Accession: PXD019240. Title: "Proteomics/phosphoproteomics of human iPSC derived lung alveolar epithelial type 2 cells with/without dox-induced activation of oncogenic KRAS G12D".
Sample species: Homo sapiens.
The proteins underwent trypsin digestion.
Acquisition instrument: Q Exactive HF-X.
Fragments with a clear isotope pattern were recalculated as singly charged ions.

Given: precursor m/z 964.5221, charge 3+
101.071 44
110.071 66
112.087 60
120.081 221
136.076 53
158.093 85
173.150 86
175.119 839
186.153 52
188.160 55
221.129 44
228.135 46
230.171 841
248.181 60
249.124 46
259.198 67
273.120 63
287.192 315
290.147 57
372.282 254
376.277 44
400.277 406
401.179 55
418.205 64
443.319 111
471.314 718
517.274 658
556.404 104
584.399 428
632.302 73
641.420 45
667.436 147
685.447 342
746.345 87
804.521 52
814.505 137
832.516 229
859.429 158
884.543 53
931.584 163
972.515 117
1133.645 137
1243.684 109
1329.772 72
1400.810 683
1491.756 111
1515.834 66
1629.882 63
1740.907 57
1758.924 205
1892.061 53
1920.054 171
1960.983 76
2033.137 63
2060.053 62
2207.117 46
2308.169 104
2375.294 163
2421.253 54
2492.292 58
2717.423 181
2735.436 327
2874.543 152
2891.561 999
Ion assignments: 175.119 [y1 +R], 290.147 [y2 +D], 418.205 [y3 +Q], 517.274 [y4 +V], 632.302 [y5 +D], 746.345 [y6 +N], 859.429 [y7 +L], 972.515 [y8 +I], 1329.772 [y9 +K(tmt)], 1400.810 [y10 +A], 1515.834 [y11 +D], 1629.882 [y12 +N], 1758.924 [y13 +E], 1960.983 [y15 +SD], 2060.053 [y16 +V], 2207.117 [y17 +F], 2308.169 [y18 +T], 2421.253 [y19 +I], 2492.292 [y20 +A], 287.192 [b1 +(tmt)-G], 400.277 [b2 +L], 471.314 [b3 +A], 584.399 [b4 +I], 685.447 [b5 +T], 832.516 [b6 +F], 931.584 [b7 +V], 1133.645 [b9 +SD], 1491.756 [b12 +END], 1920.054 [b14 +AK(tmt)], 2033.137 [b15 +I], 2375.294 [b18 +LND], 158.093 [y1-NH3], 273.120 [y2-NH3], 401.179 [y3-NH3], 1740.907 [y13-H2O], 667.436 [b5-H2O], 814.505 [b6-H2O], 259.198 [a1], 372.282 [a2], 443.319 [a3], 556.404 [a4], 804.521 [a6], 1892.061 [a14], 2891.561 [precursor], 221.129 [internal TF-CO], 228.135 [internal LN], 249.124 [internal TF], 101.071 [imm(Q)], 112.087 [imm(R-NH3)], 120.081 [imm(F)], 230.171 [intact tag]
Assignment: (tmt)-GLAITFVSDENDAK(tmt)ILNDVQDR
Estimated probability: 0.99
PTMs: a TMT 6/10/11-plex tag on the N-terminus and a TMT 6/10/11-plex tag on K14 | Molecular formula: C120[13C]8H209N31[15N]2O42 | Precursor error: +0.1 ppm | Intensity explained: 89% | Cleavages seen: 20 of 21 | Precursor neutral mass: 2890.544 Da | Order not shown by the fragments: S8-D9